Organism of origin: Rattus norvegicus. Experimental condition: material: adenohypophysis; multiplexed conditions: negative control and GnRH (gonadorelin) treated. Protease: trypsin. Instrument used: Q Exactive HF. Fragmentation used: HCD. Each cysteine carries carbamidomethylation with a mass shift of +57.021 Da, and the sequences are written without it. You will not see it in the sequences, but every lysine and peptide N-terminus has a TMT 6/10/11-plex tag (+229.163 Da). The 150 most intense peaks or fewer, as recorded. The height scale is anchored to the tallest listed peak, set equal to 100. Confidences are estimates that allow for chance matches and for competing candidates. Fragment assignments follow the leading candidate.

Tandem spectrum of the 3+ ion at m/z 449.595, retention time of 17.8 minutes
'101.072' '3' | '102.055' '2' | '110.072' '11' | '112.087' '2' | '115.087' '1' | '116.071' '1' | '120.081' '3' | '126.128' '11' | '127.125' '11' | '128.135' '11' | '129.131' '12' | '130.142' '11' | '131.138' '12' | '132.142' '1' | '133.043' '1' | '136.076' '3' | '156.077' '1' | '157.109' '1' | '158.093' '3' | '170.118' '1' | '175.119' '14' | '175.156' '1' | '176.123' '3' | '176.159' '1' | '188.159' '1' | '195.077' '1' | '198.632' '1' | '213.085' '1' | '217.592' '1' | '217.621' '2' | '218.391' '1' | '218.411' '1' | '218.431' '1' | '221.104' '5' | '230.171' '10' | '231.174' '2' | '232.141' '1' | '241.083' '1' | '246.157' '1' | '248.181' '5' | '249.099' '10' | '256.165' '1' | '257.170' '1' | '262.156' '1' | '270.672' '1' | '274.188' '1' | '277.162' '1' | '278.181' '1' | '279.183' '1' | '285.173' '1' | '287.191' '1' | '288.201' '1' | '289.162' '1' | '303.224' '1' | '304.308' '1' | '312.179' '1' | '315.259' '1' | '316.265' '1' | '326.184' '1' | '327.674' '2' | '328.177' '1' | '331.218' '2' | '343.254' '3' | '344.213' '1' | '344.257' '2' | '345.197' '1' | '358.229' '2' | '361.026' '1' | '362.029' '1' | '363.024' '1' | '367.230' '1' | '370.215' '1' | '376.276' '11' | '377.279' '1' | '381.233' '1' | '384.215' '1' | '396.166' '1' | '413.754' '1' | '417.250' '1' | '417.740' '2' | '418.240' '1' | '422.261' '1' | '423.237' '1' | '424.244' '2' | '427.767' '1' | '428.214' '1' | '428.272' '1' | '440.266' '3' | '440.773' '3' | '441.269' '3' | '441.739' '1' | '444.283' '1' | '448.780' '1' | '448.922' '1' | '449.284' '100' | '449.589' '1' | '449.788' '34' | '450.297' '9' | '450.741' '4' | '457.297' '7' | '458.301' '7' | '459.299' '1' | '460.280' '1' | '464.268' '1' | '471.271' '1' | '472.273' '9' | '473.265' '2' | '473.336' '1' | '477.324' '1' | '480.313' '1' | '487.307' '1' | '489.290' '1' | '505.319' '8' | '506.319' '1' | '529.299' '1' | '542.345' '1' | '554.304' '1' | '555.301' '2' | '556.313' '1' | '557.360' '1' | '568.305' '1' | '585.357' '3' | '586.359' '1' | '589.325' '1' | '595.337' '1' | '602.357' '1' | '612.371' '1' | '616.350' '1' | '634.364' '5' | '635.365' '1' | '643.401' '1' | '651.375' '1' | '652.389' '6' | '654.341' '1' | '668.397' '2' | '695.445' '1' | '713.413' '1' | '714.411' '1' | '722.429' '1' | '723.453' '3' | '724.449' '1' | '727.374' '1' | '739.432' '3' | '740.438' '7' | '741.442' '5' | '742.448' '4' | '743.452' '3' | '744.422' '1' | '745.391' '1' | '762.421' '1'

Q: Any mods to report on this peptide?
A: No, nothing to report.

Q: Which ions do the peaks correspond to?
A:
376.28,y1 +K
505.32,y2 +E
634.36,y3 +E
762.42,y4 +Q
358.23,b1 +Q
472.27,b2 +N
585.36,b3 +L
713.41,b4 +Q
487.31,y2-H2O
616.35,y3-H2O
745.39,y4-NH3
557.36,a3
101.07,Q immonium
102.06,E immonium
230.17,whole tag
126.13,tag reporter
127.13,tag reporter
128.14,tag reporter
129.13,tag reporter
130.14,tag reporter
131.14,tag reporter
132.14,tag reporter isotope
231.17,whole tag isotope
377.28,y1 isotope
506.32,y2 isotope
586.36,b3 isotope
635.37,y3 isotope
714.41,b4 isotope

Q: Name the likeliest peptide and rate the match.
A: QNLQEEK
ID confidence: 98%
Close rivals: none found

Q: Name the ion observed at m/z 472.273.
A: The ion observed at m/z 472.273 is b2. It represents the first 2 residues (QN), charge 1+.

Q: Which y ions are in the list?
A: y1, y2, y3 and y4.